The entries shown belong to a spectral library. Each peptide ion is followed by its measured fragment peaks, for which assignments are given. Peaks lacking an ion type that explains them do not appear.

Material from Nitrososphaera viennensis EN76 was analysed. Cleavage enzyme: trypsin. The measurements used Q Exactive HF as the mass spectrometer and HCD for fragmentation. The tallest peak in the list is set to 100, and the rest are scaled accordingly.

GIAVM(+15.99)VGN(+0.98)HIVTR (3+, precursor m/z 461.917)
143.12 100 a2
171.11 35 b2
175.12 9 y1
219.12 15 int(VM(+15.99)-CO)
242.15 13 b3
247.11 10 int(VM(+15.99))
276.17 5 y2
310.11 2 int(GN(+0.98)H)
313.19 4 y5 2+
318.15 13 int(AVM(+15.99))
361.70 2 y6-H2O 2+
370.70 4 y6 2+
375.23 11 y3
381.54 3 y10 3+
390.21 3 y7-H2O 2+
399.22 11 y7 2+
439.74 2 y8-H2O 2+
448.75 9 y8 2+
488.32 11 y4
490.27 8 y9-CH4SO 2+
513.26 3 y9-H2O 2+
522.27 23 y9 2+
539.80 4 y10-CH4SO 2+
571.80 6 y10 2+
575.32 7 y11-CH4SO 2+
607.32 9 y11 2+
625.38 21 y5
740.40 9 y6
797.42 33 y7
878.48 2 y8-H2O
896.49 21 y8
979.53 4 y9-CH4SO
1043.53 5 y9
Confidence: firm

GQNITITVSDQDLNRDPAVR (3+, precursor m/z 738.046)
158.09 2 a2
169.06 16 b2-NH3
175.12 13 y1
183.11 3 int(TV-H2O)
186.09 34 b2
200.14 13 int(NI-CO)
201.12 5 int(TV)
228.13 4 int(NI)
283.10 9 b3-NH3
300.13 24 b3
311.17 3 int(NIT-H2O)
329.18 3 int(NIT)
385.22 8 a4
413.21 6 b4
442.28 67 y4
470.77 7 y8 2+
496.25 3 b5-H2O
497.23 3 b5-NH3
514.26 3 b5
592.31 14 y10 2+
693.34 15 y12 2+
732.37 5 p-NH3 3+
742.87 10 y13 2+
793.40 39 y14 2+
849.94 37 y15 2+
900.46 100 y16 2+
957.00 19 y17 2+
1005.51 6 y18-NH3 2+
1014.02 32 y18 2+
1585.77 4 y14
Confidence: firm

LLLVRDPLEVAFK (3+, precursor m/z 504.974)
120.08 17 imm. F
129.10 10 y1-H2O
130.09 8 y1-NH3
147.11 18 y1
199.18 59 a2
227.17 19 b2
276.17 3 y2-H2O
294.18 20 y2
300.15 1 int(EVA)
365.22 9 y3
369.26 1 int(LVR)
464.29 7 y4
484.29 7 int(LVRD)
537.80 2 y9 2+
587.33 16 y10 2+
593.33 5 y5
634.87 2 y11-H2O 2+
643.87 100 y11 2+
700.42 33 y12 2+
710.46 2 b6
803.46 6 y7
807.51 3 b7
918.49 1 y8
920.59 1 b8
1049.63 1 b9
Confidence: firm

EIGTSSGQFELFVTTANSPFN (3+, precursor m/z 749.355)
120.08 100 imm. F
133.06 66 y1
157.10 4 int(SP-CO)
185.09 5 int(SP)
202.08 9 int(NS)
215.14 31 a2
217.13 27 int(PF-CO)
243.13 8 b2
245.13 25 int(PF)
273.12 7 int(SGQ)
277.12 8 int(FE)
280.13 11 y2
360.15 11 y3-NH3
377.18 67 y3
383.19 13 b4-H2O
401.20 5 b4
464.21 21 y4
470.22 8 b5-H2O
557.25 6 b6-H2O
575.27 8 b6
578.26 8 y5
760.34 11 b8
851.38 7 y8
889.40 11 b9-H2O
907.41 9 b9
1018.44 13 b10-H2O
1036.45 22 b10
1131.53 9 b11-H2O
1149.54 6 b11
1296.61 7 b12
Confidence: firm